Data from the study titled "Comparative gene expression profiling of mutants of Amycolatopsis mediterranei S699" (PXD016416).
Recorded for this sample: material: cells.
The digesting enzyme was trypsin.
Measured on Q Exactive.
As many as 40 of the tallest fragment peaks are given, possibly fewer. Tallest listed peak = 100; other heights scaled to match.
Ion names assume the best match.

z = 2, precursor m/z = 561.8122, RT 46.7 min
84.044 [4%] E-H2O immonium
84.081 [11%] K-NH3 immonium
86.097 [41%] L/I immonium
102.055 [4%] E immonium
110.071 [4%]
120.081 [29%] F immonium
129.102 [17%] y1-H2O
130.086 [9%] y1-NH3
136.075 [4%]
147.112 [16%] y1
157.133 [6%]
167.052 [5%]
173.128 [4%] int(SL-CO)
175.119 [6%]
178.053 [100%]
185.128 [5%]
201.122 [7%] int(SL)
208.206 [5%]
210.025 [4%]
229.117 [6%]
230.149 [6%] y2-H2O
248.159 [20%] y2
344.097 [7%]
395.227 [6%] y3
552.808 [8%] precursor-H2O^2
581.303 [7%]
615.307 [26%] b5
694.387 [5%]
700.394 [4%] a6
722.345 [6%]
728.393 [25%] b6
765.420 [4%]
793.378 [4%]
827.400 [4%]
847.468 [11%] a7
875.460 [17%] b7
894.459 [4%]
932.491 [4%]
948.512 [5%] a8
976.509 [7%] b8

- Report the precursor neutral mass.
  The neutral mass is 1121.610 Da, from (m/z − 1.00728) × 2.

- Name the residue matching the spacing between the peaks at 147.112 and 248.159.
  Delta = 101.047; match: threonine (T) (residue mass 101.048).

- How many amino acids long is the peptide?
  9 amino acid residues.

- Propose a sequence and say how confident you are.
    RESLEIFTK	confident, 99%

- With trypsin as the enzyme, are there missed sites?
  1 found, after R1.

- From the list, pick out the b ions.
  b5, b6, b7 and b8.